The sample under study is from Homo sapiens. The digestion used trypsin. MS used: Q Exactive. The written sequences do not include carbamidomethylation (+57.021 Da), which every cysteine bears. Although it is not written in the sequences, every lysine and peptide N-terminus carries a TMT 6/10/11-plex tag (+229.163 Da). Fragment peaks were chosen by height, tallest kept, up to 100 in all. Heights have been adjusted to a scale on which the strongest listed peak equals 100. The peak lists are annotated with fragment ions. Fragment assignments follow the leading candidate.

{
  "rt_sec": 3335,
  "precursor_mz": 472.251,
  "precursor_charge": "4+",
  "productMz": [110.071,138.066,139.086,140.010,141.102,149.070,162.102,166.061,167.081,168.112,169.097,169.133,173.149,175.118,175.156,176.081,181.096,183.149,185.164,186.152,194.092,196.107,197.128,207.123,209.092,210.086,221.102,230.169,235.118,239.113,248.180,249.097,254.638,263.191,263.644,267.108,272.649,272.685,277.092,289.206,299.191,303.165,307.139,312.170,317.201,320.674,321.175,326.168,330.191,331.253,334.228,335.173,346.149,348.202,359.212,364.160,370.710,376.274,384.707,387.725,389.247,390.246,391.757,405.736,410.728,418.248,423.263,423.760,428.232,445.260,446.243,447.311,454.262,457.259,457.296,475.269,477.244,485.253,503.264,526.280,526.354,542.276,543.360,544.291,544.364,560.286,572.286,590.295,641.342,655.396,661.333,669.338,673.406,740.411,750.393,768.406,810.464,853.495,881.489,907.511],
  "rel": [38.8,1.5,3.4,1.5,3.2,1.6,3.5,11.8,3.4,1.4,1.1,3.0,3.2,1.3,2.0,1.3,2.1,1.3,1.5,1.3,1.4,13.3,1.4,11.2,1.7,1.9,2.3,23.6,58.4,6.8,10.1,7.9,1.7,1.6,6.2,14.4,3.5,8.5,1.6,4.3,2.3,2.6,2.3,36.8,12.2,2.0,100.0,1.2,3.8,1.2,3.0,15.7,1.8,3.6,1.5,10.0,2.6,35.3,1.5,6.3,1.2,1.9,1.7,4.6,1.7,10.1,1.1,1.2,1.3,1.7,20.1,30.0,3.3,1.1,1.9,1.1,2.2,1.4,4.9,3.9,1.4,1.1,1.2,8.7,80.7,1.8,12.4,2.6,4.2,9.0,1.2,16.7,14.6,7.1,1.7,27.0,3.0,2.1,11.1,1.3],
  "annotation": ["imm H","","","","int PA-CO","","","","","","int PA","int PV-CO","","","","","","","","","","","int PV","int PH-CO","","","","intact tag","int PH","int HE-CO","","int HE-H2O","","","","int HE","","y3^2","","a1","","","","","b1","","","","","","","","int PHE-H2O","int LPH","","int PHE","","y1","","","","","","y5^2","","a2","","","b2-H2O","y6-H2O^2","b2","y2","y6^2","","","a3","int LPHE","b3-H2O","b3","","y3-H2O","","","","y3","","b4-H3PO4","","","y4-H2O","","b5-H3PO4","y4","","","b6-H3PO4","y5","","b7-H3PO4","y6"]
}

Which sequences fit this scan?
SEGS[Phospho]PVLPHEPAK
Assignment confidence: 99%
Alternative assignments: none

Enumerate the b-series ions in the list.
b1, b2 and b3.

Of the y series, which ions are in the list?
y1, y2, y3, y4, y5 and y6.

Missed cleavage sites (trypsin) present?
No, none.

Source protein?
TRAF2 and NCK-interacting protein kinase (TNIK, Q9UKE5), residues 766 to 778.